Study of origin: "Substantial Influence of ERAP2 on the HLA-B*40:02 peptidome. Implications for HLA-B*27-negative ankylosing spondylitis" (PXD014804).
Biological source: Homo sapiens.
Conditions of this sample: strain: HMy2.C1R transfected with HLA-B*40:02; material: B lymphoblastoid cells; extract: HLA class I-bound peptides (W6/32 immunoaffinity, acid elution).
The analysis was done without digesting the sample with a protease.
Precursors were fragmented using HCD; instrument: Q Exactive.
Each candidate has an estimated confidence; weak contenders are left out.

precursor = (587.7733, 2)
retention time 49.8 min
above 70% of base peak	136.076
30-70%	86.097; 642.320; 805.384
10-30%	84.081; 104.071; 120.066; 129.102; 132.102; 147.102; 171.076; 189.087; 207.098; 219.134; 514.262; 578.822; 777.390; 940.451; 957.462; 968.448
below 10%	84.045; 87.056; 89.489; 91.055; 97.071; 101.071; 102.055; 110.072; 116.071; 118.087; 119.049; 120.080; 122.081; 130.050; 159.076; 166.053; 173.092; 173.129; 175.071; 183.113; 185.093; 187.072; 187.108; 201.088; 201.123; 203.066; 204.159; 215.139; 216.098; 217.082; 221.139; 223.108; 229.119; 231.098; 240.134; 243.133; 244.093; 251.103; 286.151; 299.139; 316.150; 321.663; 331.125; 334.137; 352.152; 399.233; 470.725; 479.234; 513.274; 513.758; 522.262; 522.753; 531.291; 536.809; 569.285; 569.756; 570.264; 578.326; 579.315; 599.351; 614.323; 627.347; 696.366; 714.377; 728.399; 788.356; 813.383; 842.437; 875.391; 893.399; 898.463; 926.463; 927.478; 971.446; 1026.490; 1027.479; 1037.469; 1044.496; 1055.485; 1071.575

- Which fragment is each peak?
  - 120.07: y_1
- 207.10: y_2
- 514.26: b_4
- 642.32: b_5
- 321.66: b_5^2+
- 805.38: b_6
- 968.45: b_7
- 1055.49: b_8
- 102.06: y_1-18
- 189.09: y_2-18
- 352.15: y_3-18
- 788.36: b_6-17
- 1037.47: b_8-18
- 614.32: a_5
- 777.39: a_6
- 940.45: a_7
- 1027.48: a_8
- 201.12: internal-DI-28
- 215.14: internal-IE-28
- 223.11: internal-YS-28
- 229.12: internal-DI
- 243.13: internal-IE
- 251.10: internal-YS
- 84.05: imm(E-18)
- 86.10: imm(L/I)
- 101.07: imm(Q)
- 136.08: imm(Y)

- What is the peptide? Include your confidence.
  RDIEQYYST, probability 99%

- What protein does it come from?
  Eukaryotic initiation factor 4A-III (EIF4A3, P38919), residues 390 to 398.

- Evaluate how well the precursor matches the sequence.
  Using the theoretical m/z of 587.7724, one obtains an error of +1.6 ppm.